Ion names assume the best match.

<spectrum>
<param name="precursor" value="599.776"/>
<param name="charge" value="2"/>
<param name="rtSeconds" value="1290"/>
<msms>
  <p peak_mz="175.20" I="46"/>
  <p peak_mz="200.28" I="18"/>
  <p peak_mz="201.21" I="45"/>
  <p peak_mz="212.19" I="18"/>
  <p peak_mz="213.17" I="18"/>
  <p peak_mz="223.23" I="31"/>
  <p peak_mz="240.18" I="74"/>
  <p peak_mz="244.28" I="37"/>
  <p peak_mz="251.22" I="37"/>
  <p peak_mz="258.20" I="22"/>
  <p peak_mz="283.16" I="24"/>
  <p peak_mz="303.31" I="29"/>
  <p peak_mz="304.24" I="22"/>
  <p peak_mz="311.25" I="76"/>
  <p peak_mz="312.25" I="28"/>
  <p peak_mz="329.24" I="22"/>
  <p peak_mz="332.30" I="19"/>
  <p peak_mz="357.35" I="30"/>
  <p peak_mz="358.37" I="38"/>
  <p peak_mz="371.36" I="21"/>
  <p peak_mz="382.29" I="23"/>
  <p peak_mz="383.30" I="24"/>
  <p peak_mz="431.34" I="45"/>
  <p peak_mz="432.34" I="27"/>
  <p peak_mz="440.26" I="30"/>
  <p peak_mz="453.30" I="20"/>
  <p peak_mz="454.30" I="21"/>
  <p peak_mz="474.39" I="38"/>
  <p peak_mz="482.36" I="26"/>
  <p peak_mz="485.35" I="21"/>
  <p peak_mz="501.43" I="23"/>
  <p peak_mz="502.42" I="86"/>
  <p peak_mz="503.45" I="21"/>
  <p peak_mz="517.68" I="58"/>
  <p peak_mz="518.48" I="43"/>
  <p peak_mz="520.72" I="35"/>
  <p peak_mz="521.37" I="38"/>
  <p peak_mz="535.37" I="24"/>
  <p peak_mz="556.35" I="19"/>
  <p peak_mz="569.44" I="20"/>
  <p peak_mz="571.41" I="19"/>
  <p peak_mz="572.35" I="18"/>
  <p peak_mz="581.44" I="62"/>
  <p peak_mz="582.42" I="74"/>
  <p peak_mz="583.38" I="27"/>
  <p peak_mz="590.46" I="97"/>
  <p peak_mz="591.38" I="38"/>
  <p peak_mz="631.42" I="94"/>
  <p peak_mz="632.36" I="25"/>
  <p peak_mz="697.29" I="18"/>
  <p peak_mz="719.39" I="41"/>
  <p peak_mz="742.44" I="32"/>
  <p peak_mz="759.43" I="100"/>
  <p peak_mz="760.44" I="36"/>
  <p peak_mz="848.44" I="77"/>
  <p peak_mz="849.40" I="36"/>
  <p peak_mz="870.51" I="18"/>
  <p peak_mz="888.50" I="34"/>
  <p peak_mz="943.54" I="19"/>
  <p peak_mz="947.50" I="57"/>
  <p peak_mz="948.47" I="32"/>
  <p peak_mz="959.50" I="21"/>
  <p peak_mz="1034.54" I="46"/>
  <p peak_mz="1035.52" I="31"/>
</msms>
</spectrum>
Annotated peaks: 175.20 -> y1, 212.19 -> a2, 240.18 -> b2, 283.16 -> a3, 303.31 -> y2, 311.25 -> b3, 431.34 -> y3, 440.26 -> b4, 485.35 -> y4-17, 502.42 -> y4, 503.45 -> y4 isotope, 631.42 -> y5, 632.36 -> y5 isotope, 697.29 -> b6, 759.43 -> y6, 760.44 -> y6 isotope, 870.51 -> y7-18, 888.50 -> y7, 959.50 -> y8
What it could be:
1) [Gln->pyro-Glu]-QQAEQEAQQR - 0.99
PTMs: cyclisation to pyroglutamate on the N-terminus; Formula: C47H75N17O20; Monoisotopic mass: 1197.5374 Da; Backbone bonds with an ion: 8 of 9; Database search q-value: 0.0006; Measured neutral mass: 1197.537 Da

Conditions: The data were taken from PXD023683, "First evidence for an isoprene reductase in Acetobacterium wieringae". Experimental condition: organism: enrichment culture (Acetobacterium wieringae and Comamonas sp.); material: cells; medium: H2/bicarbonate minimal medium; treatment: no isoprene; time: 10 days. The digest was prepared with trypsin. Recorded with HCD fragmentation (instrument: Orbitrap Fusion Lumos). Low-resolution MS/MS; allow 0.5 m/z on fragment masses.